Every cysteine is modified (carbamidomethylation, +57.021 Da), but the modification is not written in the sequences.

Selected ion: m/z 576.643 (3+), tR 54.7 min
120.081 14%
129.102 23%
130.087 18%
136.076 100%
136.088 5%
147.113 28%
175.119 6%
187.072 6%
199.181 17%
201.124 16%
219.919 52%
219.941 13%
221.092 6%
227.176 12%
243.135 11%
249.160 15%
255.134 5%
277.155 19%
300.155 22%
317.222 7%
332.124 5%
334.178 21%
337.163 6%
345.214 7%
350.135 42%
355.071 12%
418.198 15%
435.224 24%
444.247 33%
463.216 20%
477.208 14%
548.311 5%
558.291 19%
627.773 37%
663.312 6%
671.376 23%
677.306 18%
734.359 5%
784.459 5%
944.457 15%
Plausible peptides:
- VAQHPFTYILNPAEK - good
Modifications: none
Theoretical neutral mass: 1726.9043 Da
Explained intensity: 39%
Observed mass: 1726.907 Da
Fragment annotation: 136.076 (imm. Y), 444.247 (y_4), 147.113 (y_1), 671.376 (y_6), 129.102 (y_1-H2O), 558.291 (y_5), 130.087 (y_1-NH3), 944.457 (b_8), 120.081 (imm. F), 337.163 (internal AQH), 784.459 (y_7)

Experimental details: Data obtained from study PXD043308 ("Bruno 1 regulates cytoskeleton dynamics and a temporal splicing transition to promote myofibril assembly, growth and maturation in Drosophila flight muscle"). Taxonomy: Drosophila melanogaster. Sample details: material: flight muscle. Enzyme used for proteolysis: trypsin. Fragment spectra were generated by HCD and measured on Q Exactive HF.